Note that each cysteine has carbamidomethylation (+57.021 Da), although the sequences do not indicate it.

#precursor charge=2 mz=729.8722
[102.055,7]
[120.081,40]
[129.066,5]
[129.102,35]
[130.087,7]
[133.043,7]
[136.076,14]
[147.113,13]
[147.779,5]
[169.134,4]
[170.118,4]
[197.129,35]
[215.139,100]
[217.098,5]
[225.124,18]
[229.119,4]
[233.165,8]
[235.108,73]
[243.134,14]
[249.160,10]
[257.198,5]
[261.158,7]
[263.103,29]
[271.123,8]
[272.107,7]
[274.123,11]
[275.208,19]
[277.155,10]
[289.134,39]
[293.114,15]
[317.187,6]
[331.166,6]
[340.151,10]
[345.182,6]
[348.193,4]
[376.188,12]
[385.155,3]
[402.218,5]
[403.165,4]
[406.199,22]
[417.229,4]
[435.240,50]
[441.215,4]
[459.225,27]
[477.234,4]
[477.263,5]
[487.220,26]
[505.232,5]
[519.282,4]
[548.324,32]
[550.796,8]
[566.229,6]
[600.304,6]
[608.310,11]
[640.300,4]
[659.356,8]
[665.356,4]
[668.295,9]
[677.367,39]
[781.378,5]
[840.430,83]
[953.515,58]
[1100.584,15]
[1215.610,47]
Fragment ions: no assignments
Best candidate: no confident match
Neutral mass: 1457.730 Da

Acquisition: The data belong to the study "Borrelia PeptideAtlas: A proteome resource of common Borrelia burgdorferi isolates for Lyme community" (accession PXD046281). The sample comes from Borreliella burgdorferi. Experimental condition: run type: fraction series; strain: B31-5A4; extract: total proteome, high pH reversed-phase fractionation; fraction: fraction 10.